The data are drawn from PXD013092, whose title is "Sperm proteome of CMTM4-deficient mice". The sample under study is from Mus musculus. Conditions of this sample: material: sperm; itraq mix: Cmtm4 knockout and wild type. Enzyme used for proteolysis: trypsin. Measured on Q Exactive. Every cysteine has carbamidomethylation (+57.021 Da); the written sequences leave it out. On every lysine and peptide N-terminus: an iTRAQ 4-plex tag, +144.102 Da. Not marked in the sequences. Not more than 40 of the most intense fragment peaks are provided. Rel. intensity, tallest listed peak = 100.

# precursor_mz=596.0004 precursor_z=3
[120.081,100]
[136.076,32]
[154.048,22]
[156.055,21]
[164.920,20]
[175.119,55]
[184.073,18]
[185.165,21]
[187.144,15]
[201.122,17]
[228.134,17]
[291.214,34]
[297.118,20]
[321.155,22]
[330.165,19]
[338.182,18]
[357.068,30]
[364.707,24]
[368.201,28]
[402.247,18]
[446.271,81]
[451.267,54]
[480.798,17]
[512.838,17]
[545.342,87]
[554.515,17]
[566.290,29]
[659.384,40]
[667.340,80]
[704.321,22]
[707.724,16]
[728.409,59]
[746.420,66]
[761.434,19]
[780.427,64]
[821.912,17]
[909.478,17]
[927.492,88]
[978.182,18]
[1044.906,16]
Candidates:
- STLVNSLFLTDLYR, probability 99%
Elemental formula: C79[13C]3H132N19[15N]O24
Theoretical neutral mass: 1784.9794 Da
Intensity explained: 68%
Bonds covered: 11 of 13
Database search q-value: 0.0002
Protein: Septin-4 (Septin4, P28661)
Protein positions: 158-171
Organism: Mus musculus
Precursor neutral mass: 1784.979 Da
Identified fragments:
120.081 → F immonium
927.492 → y7
545.342 → b4
446.271 → b3
667.340 → y5
746.420 → b6
780.427 → y6
728.409 → b6-H2O
175.119 → y1
451.267 → y3
659.384 → b5
136.076 → Y immonium
566.290 → y4
321.155 → y2-NH3
330.165 → internal-LTD
338.182 → y2
201.122 → internal-SL
909.478 → y7-H2O